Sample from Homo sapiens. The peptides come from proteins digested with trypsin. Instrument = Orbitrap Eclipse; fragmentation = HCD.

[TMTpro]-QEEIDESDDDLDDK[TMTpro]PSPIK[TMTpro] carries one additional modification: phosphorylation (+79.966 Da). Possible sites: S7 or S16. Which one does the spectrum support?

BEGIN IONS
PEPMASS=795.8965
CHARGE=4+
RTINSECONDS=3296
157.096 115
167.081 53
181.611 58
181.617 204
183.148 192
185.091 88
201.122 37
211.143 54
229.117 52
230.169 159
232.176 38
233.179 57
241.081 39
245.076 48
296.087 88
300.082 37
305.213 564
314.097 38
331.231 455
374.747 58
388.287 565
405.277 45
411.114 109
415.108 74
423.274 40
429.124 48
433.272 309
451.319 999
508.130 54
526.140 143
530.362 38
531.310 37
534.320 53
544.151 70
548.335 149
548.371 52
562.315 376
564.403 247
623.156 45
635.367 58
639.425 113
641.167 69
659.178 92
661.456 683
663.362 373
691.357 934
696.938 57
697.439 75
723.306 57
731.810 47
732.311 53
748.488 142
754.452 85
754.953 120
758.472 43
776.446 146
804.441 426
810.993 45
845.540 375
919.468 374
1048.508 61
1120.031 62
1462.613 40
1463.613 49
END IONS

S7 fits y(6)^2 at 639.425, y(4) at 748.488 and y(5) at 845.540; the alternative, S16, fails to. So it is S7: [TMTpro]-QEEIDES[Phospho]DDDLDDK[TMTpro]PSPIK[TMTpro].

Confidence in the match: confident
Matched peaks: 451.319 -> y(1), 691.357 -> b(3), 661.456 -> y(3), 305.213 -> whole tag, 331.231 -> y(3)^2, 804.441 -> b(4), 562.315 -> b(2), 845.540 -> y(5), 919.468 -> b(5), 663.362 -> a(3), 433.272 -> b(1), 564.403 -> y(2), 183.148 -> int. PI-CO, 548.335 -> int. DK[TMTpro], 776.446 -> a(4), 748.488 -> y(4), 754.953 -> y(8)^2 13C, 157.096 -> int. PS-CO, 639.425 -> y(6)^2, 185.091 -> int. PS, 754.452 -> y(8)^2, 697.439 -> y(7)^2 13C, 1048.508 -> b(6), 374.747 -> y(4)^2, 696.938 -> y(7)^2, 211.143 -> int. PI, 534.320 -> a(2), 167.081 -> int. PS-H2O, 229.117 -> int. ID, 1463.613 -> b(10)-H3PO4 13C, 245.076 -> int. DE, 810.993 -> y(9)^2, 405.277 -> a(1), 423.274 -> y(5)^2, 1462.613 -> b(10)-H3PO4, 530.362 -> int. K[TMTpro]P, 201.122 -> int. ID-CO